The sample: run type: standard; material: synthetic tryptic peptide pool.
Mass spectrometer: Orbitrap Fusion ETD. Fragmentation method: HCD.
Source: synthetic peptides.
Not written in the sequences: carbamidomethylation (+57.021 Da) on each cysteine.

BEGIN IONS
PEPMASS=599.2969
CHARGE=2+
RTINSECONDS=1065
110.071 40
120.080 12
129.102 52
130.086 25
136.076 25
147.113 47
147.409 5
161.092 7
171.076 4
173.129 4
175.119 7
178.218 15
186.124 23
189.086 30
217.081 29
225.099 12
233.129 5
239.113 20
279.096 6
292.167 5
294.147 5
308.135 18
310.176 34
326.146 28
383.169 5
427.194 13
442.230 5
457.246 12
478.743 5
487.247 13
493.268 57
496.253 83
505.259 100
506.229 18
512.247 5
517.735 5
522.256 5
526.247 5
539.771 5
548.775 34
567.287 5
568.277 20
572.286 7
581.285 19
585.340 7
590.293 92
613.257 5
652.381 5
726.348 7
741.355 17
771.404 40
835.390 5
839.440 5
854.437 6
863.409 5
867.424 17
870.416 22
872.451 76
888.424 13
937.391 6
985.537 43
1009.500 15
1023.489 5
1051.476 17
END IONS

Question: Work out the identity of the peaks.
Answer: 147.113 [y1 +K]; 310.176 [y2 +Y]; 457.246 [y3 +F]; 585.340 [y4 +K]; 771.404 [y6 +GE]; 872.451 [y7 +T]; 1009.500 [y8 +H]; 505.259 [y8++]; 548.775 [y9++ +S]; 189.086 [b2 +TS]; 326.146 [b3 +H]; 427.194 [b4 +T]; 613.257 [b6 +GE]; 741.355 [b7 +K]; 888.424 [b8 +F]; 1051.476 [b9 +Y]; 526.247 [b9++]; 129.102 [y1-H2O]; 130.086 [y1-NH3]; 292.167 [y2-H2O]; 854.437 [y7-H2O]; 496.253 [y8-H2O++]; 539.771 [y9-H2O++]; 171.076 [b2-H2O]; 308.135 [b3-H2O]; 870.416 [b8-H2O]; 517.735 [b9-NH3++]; 161.092 [a2]; 1023.489 [a9]; 590.293 [precursor-H2O++]; 225.099 [int(SH)]; 239.113 [int(HT)]; 383.169 [int(SHTG)]; 568.277 [int(EKFY)]; 110.071 [imm. H]; 120.080 [imm. F]; 136.076 [imm. Y]

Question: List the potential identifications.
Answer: TSHTGEKFYK (99%)

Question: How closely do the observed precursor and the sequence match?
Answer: Calc. m/z 599.2986, error -2.8 ppm.

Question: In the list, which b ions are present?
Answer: b2, b3, b4, b6, b7, b8 and b9.

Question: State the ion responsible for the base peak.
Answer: The signal at m/z 505.259 corresponds to y8++, namely the last 8 residues (HTGEKFYK), charge 2+.